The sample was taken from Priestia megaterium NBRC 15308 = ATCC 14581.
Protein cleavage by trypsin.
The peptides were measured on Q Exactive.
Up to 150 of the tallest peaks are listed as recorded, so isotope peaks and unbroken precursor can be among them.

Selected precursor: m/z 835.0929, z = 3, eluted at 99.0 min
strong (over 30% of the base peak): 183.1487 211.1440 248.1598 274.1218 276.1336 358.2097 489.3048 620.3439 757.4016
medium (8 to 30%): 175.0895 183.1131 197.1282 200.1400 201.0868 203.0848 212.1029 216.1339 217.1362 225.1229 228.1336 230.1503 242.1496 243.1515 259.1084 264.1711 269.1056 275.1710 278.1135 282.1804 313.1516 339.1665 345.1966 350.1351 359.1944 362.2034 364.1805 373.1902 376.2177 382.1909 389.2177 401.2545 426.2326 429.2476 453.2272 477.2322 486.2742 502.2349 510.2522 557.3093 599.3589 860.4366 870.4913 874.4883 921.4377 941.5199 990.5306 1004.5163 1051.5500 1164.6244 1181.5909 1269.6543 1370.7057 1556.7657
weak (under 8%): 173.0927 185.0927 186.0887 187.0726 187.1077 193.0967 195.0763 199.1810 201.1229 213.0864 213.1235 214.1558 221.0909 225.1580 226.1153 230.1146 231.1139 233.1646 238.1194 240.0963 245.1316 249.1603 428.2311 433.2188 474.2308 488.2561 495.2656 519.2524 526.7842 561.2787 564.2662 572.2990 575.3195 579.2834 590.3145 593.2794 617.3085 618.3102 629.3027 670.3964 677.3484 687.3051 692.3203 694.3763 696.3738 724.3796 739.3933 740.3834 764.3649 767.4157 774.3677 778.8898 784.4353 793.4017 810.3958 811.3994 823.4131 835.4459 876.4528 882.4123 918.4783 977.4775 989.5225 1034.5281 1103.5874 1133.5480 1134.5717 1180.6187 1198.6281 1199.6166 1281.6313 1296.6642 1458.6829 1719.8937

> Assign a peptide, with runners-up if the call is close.
APLFQLNYGETAEQAIHMIQTK
Confidence: 99%
Lower-ranked matches: nothing close

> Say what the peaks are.
230.1503	y2-H2O
248.1598	y2
249.1603	y2 iso1
264.1711	b3-H2O
282.1804	b3
350.1351	internal-YGE
358.2097	y3-H2O
359.1944	y3-NH3
373.1902	internal-MIQ
376.2177	y3
382.1909	internal-IHM
401.2545	a4
429.2476	b4
453.2272	internal-AIHM
489.3048	y4
519.2524	internal-QLNY
526.7842	y9-NH3 2+
557.3093	b5
620.3439	y5
670.3964	b6
677.3484	y12-NH3 2+
739.3933	y6-H2O
740.3834	y6-NH3
757.4016	y6
767.4157	b7-NH3
778.8898	y14 2+
784.4353	b7
870.4913	y7
941.5199	y8
1004.5163	b9
1133.5480	b10
1180.6187	y10-H2O
1181.5909	y10-NH3
1198.6281	y10
1269.6543	y11
1370.7057	y12
1556.7657	y14
Likely co-fragmented peptide: FQLFEMPSETVLTK (2+, m/z 835.43): b2 276.1336, b3 389.2177, y8 874.4883, y10 1134.5717, y11 1281.6313